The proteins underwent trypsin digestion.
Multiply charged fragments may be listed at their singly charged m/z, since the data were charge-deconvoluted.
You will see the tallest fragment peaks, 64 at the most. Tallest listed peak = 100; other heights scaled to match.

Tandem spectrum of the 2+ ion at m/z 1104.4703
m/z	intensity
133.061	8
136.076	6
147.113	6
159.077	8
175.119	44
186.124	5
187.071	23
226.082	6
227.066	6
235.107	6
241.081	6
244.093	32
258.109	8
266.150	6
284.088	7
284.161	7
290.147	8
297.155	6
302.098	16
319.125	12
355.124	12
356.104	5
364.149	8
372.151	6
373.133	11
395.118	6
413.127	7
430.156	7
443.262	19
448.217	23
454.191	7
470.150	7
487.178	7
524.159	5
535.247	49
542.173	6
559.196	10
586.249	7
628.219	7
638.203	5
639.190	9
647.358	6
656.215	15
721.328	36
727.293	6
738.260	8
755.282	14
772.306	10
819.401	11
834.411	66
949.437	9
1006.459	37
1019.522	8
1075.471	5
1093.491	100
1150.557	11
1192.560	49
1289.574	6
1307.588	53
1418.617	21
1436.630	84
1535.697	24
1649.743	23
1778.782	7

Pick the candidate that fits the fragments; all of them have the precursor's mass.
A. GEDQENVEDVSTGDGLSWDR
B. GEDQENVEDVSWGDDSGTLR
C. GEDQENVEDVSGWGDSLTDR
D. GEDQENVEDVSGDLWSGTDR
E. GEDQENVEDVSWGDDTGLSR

Choose D, GEDQENVEDVSGDLWSGTDR.

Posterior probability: 0.99
Peak annotations:
a2: 159.08
y1: 175.12
b2: 187.07
internal DQ: 244.09
internal QE: 258.11
b3-H2O: 284.09
y2: 290.15
b3: 302.10
internal EDQ-H2O: 355.12
internal QEN: 372.15
internal EDQ: 373.13
b4-NH3: 413.13
b4: 430.16
y4: 448.22
internal DQEN: 487.18
y5: 535.25
b5-NH3: 542.17
b5: 559.20
b6-NH3: 656.22
y6: 721.33
b7-NH3: 755.28
b7: 772.31
y7: 834.41
y8: 949.44
y9: 1006.46
y10-H2O: 1075.47
y10: 1093.49
y11: 1192.56
y12-H2O: 1289.57
y12: 1307.59
y13-H2O: 1418.62
y13: 1436.63
y14: 1535.70
y15: 1649.74
y16: 1778.78